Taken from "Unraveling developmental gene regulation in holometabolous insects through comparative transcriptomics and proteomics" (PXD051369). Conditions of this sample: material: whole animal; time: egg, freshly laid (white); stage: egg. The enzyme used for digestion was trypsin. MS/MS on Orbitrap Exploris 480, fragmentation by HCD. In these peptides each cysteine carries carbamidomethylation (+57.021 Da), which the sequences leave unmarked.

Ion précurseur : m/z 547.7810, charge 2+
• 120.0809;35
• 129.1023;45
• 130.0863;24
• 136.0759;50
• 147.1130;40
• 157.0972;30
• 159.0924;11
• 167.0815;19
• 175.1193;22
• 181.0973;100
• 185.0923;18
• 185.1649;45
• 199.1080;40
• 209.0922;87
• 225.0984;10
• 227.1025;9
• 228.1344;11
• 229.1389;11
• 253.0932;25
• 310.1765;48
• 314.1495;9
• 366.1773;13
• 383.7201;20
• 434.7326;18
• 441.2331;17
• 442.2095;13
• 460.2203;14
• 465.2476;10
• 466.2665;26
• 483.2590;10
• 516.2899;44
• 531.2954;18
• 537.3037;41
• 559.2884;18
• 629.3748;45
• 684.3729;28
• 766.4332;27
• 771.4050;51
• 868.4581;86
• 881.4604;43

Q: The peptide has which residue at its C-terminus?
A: Lysine, written K.

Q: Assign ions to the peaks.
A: 147.11 -> y(1) +K; 310.18 -> y(2) +Y; 466.27 -> y(4) +GV; 537.30 -> y(5) +A; 684.37 -> y(6) +F; 771.41 -> y(7) +S; 868.46 -> y(8) +P; 434.73 -> y(8)++; 483.26 -> y(9)++ +P; 227.10 -> b(2) +EP; 129.10 -> y(1)-H2O; 130.09 -> y(1)-NH3; 209.09 -> b(2)-H2O; 199.11 -> a(2); 157.10 -> GV internal; 167.08 -> PS-H2O internal; 185.09 -> PS internal; 228.13 -> AGV internal; 460.22 -> PSFAG internal; 559.29 -> PSFAGV internal; 120.08 -> imm. F; 136.08 -> imm. Y

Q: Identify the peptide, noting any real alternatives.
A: EPPSFAGVYK (prob. 99%)

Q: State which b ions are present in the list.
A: b2.